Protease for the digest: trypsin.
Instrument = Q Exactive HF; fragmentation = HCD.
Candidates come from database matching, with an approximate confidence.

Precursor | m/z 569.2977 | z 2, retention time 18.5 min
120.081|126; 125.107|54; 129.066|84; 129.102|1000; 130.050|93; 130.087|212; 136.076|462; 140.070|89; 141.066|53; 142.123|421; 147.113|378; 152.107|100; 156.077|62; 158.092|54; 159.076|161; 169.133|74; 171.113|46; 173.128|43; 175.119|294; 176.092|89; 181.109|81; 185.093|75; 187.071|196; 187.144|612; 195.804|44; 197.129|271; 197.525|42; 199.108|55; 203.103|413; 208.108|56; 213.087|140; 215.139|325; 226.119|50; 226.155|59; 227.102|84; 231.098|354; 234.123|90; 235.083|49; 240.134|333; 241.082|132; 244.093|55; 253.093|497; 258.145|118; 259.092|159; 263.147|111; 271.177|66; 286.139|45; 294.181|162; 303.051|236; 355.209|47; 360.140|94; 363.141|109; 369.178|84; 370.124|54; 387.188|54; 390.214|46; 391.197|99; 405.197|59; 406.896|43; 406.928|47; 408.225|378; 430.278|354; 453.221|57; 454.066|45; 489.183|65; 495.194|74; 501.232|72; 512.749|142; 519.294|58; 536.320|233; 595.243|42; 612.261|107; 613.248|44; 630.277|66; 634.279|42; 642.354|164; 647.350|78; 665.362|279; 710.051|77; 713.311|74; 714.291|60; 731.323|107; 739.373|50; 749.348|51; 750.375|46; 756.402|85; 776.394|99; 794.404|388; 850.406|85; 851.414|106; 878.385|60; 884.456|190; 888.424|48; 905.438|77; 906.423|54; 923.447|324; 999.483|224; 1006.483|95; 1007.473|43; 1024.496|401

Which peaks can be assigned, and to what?
147.113 is y_1 | 294.181 is y_2 | 408.225 is y_3 | 536.320 is y_4 | 665.362 is y_5 | 794.404 is y_6 | 923.447 is y_7 | 1024.496 is y_8 | 512.749 is y_8++ | 215.139 is b_2 | 129.102 is y_1-H2O | 130.087 is y_1-NH3 | 390.214 is y_3-H2O | 391.197 is y_3-NH3 | 519.294 is y_4-NH3 | 647.350 is y_5-H2O | 776.394 is y_6-H2O | 905.438 is y_7-H2O | 906.423 is y_7-NH3 | 453.221 is y_7-H2O++ | 1006.483 is y_8-H2O | 1007.473 is y_8-NH3 | 197.129 is b_2-H2O | 187.144 is a_2 | 360.140 is internal-TEE | 369.178 is internal-EEK-H2O | 387.188 is internal-EEK | 489.183 is internal-TEEE | 501.232 is internal-EEKN | 120.081 is imm(F)

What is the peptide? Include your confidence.
ITEEEKNFK
Probability: 99%